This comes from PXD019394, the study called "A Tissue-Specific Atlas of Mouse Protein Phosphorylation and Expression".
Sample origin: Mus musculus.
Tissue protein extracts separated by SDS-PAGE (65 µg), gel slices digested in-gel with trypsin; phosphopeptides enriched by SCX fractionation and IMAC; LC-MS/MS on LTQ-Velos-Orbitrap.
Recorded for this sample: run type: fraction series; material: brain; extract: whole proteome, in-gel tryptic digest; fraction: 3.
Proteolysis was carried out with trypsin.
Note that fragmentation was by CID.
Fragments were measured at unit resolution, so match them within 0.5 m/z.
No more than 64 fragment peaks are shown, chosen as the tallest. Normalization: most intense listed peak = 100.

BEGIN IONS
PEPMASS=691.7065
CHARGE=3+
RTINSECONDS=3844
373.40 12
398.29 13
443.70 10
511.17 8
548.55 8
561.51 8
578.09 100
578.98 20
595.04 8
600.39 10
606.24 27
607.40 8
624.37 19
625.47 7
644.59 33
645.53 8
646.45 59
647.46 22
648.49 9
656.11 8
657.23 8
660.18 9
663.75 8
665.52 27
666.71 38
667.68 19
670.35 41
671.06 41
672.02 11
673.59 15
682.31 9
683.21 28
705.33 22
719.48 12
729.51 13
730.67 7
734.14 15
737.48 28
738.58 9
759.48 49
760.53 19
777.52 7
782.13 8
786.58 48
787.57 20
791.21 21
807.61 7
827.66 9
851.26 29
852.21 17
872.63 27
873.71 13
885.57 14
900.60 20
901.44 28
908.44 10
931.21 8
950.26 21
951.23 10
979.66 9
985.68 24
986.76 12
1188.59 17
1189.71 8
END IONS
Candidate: VIFTGM(ox)PTDPLVGEQVVVR
Reliability: 0.99
Elemental formula: C93H153N23O28S; Calculated monoisotopic mass: 2072.0976 Da; Error: +0.0 ppm; Cleavages seen: 11 of 18; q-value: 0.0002
Peak labels:
mz,ion
373.40,y3
548.55,y10++
595.04,b11++
600.39,y5
606.24,y11++
644.59,b12++
663.75,b13-H2O++
665.52,b6
705.33,y13++
729.51,y6
730.67,y6 isotope
737.48,b14++
786.58,y7
787.57,y7 isotope
851.26,b16++
885.57,y8
900.60,b17++
931.21,y17++
950.26,b18++
1188.59,b11
1189.71,b11 isotope